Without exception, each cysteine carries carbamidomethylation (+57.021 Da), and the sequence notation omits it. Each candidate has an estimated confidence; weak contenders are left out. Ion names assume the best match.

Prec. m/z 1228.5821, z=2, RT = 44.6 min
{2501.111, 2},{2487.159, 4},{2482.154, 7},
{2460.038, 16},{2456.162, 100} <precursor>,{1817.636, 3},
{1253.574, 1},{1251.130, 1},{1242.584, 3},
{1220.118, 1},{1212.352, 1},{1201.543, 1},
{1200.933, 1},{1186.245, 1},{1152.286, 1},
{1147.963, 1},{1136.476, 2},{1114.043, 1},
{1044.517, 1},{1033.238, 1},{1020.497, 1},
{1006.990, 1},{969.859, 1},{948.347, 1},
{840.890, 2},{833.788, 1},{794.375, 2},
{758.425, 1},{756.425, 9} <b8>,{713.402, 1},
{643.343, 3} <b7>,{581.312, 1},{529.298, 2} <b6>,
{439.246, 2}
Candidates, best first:
1. SGATVLNIPDTTGYCLPEEYGAK, probability 60%
Observed mass: 2455.150 Da

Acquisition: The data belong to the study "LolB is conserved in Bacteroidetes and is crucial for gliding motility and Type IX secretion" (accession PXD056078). Sample: Flavobacterium johnsoniae. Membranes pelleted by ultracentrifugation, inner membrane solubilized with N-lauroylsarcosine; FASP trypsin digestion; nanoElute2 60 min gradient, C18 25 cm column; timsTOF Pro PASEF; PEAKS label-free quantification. Protein digestion was performed with trypsin. MS/MS acquired on timsTOF Pro.